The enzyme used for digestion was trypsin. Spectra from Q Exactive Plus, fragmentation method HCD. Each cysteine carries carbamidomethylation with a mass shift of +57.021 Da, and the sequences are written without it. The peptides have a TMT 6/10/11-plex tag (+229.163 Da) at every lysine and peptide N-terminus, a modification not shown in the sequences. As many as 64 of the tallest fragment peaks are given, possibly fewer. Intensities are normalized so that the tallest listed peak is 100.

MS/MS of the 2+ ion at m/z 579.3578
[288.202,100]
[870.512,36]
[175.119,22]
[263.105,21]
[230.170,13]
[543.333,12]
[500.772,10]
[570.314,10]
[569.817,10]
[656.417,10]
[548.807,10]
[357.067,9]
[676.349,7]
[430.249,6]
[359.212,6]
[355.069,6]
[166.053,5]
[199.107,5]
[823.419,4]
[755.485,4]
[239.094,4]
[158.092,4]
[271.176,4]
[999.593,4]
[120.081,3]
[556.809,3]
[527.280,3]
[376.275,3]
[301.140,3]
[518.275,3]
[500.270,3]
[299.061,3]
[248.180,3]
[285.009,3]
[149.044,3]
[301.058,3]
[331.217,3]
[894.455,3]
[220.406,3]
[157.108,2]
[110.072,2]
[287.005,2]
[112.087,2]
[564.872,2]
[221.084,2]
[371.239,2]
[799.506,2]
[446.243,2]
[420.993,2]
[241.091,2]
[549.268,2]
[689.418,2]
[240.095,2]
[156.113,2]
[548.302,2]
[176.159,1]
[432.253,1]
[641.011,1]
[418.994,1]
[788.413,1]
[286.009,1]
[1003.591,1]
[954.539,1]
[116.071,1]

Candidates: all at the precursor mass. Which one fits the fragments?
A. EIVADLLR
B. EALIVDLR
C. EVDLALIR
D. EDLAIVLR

Best fit: B
The b and y ion matches total 5 for A, 9 for B, 5 for C and 5 for D.

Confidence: 0.99
Fragment annotation: y1 = 175.119, y2 = 288.202, y7 = 799.506, b1 = 359.212, b2 = 430.249, b3 = 543.333, b4 = 656.417, b5 = 755.485, b6 = 870.512, y1-H2O = 157.108, y1-NH3 = 158.092, y2-NH3 = 271.176, a1 = 331.217, Imm-R-NH3 = 112.087, tag ion = 230.170